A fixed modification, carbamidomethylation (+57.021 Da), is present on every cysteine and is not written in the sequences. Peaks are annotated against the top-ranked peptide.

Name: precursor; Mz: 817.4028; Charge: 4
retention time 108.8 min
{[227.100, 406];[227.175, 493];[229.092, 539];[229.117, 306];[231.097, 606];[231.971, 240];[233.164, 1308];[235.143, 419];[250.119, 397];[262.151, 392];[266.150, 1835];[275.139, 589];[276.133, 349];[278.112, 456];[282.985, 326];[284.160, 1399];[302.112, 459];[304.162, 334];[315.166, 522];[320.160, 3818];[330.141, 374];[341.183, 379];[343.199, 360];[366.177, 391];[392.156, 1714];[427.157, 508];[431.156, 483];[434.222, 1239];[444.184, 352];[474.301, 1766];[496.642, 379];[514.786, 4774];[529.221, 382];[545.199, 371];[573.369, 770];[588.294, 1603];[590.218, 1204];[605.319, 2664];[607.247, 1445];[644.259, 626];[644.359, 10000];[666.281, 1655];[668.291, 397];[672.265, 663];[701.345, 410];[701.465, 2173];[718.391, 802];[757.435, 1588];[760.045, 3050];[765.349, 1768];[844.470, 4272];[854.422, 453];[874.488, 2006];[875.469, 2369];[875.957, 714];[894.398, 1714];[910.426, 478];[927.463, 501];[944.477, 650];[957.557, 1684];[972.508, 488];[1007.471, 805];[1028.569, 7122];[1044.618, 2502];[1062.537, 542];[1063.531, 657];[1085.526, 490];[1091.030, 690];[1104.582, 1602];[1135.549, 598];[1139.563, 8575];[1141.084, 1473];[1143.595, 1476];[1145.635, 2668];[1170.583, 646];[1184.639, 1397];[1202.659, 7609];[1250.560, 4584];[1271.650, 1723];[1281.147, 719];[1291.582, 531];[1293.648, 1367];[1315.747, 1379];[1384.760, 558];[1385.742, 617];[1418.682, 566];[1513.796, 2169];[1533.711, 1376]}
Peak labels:
y2 +SR: 262.151
y4 +VL: 474.301
y5 +V: 573.369
y6 +K: 701.465
y9 +PDD: 1028.569
y9(2+): 514.786
y10 +D: 1143.595
y11 +Q: 1271.650
y12 +I: 1384.760
y13 +E: 1513.796
y15(2+) +HV: 875.469
y18(2+) +WGM: 1062.537
y19(2+) +G: 1091.030
y20(2+) +P: 1139.563
y20(3+): 760.045
y23(2+) +PSV: 1281.147
y23(3+): 854.422
b3 +NTN: 330.141
b4 +N: 444.184
b5 +Y: 607.247
b4-17: 427.157
b5-17: 590.218
VPS-18 internal: 266.150
VPS internal: 284.160
SVPG internal: 341.183
DKV internal: 343.199
HVE internal: 366.177
NNY internal: 392.156
PGWGM internal: 529.221
PGWGMH internal: 666.281
Top hit: NTNNYVPSVPGWGMHVEIQDPDDKVVLSR
Certainty: very high, 99%
PTMs: none | Chemical formula: C143H220N40O46S | Calculated mass: 3265.5826 Da | Explained intensity: 40% | Backbone bonds with an ion: 17 of 28 | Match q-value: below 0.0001 | Source protein: TMED4_9_11 (MEDL_44841, A0A8S3TF10) | Species: Mytilus edulis | Neutral mass: 3265.582 Da

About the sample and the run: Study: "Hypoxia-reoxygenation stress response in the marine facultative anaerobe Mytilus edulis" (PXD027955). Sampled organism(s): Mytilus edulis. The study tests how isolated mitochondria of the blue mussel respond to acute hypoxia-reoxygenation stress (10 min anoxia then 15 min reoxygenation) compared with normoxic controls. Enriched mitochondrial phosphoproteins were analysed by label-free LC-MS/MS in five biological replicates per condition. Sample conditions: material: digestive gland mitochondria; extract: phosphoprotein enrichment; treatment: hypoxia-reoxygenation (10 min anoxia, 15 min reoxygenation). Digestion was done with trypsin. MS instrument: Q Exactive.